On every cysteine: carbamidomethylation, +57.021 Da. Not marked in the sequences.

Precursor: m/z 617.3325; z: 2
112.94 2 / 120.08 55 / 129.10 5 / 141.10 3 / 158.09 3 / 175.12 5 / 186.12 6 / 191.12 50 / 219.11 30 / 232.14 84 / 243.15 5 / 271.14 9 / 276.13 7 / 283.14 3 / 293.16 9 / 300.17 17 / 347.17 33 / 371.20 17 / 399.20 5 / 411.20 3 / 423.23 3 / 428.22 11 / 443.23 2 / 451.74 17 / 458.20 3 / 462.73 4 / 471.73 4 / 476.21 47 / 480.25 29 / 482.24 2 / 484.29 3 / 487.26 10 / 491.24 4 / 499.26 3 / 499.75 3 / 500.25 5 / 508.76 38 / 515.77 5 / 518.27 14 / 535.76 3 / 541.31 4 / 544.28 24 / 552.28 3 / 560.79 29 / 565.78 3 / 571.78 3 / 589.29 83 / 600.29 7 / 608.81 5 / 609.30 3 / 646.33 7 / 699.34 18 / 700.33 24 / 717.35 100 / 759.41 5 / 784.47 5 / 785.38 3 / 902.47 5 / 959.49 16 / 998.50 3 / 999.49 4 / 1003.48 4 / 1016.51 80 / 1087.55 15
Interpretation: IFAGKQLEDGR, very strong
PTMs: none; Chemical formula: C54H88N16O17; Monoisotopic mass: 1232.6513 Da; Share of listed intensity explained: 63%; Cleavages seen: 10 of 10; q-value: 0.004; Precursor neutral mass: 1232.650 Da; Residues whose order the peaks leave open: none
What each peak is:
  120.08 Imm-F
  158.09 y1-NH3
  175.12 y1
  186.12 int GK
  191.12 int FA-CO
  219.11 int FA
  232.14 y2
  276.13 int FAG
  347.17 y3
  371.20 b4-H2O
  423.23 y7(2+)
  443.23 y8-NH3(2+)
  451.74 y8(2+)
  458.20 y4-H2O
  476.21 y4
  487.26 y9(2+)
  552.28 y10-NH3(2+)
  560.79 y10(2+)
  589.29 y5
  699.34 y6-H2O
  700.33 y6-NH3
  717.35 y6
  902.47 y8

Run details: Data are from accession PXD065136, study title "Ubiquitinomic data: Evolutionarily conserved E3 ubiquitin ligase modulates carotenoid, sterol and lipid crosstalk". The sample derives from Phaffia rhodozyma. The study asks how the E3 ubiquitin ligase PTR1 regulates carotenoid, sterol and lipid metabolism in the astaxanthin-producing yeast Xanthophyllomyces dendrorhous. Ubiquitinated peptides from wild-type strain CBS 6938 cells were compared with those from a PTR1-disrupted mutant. The sample: strain: CBS 6938; genotype: wild type; material: cells; time: 12 h culture; extract: K-ε-GG ubiquitin remnant peptide enrichment. The proteins were cleaved with trypsin. MS/MS on Q Exactive HF-X, fragmentation by HCD.